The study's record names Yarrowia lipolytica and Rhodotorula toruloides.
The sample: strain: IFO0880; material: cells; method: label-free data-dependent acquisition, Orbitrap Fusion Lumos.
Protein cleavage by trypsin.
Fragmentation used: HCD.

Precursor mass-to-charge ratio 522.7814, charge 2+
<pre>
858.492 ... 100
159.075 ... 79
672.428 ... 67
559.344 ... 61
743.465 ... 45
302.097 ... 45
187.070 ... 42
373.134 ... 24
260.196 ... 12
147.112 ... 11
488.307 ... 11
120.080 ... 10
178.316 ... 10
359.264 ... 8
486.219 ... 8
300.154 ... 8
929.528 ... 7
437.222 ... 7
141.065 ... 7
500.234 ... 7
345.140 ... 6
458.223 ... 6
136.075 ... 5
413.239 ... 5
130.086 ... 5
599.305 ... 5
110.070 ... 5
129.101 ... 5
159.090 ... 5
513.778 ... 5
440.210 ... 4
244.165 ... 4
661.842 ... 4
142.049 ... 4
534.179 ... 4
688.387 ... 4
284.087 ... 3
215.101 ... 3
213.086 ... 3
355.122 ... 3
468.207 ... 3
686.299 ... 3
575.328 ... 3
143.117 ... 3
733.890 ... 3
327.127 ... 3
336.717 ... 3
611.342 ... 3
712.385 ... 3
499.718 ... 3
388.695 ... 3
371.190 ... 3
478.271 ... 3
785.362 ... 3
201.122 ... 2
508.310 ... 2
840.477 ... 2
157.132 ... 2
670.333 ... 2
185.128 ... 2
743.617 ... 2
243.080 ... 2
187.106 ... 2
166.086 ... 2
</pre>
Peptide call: N[+0.9840]ADALAEVLK [0.99]
Theoretical neutral mass: 1043.5499 Da | Error: -1.6 ppm | Intensity explained: 82% | Bonds covered: 9 of 9 | Measured neutral mass: 1043.548 Da
Peak assignments:
147.112,y1
260.196,y2
359.264,y3
488.307,y4
559.344,y5
672.428,y6
336.717,y6++
743.465,y7
858.492,y8
929.528,y9
187.070,b2
302.097,b3
373.134,b4
486.219,b5
686.299,b7
785.362,b8
129.101,y1-H2O
130.086,y1-NH3
840.477,y8-H2O
284.087,b3-H2O
355.122,b4-H2O
468.207,b5-H2O
159.075,a2
345.140,a4
458.223,a5
513.778,precursor-H2O++
157.132,int. AL-CO
185.128,int. AL
300.154,int. DAL
371.190,int. ADAL
413.239,int. LAEV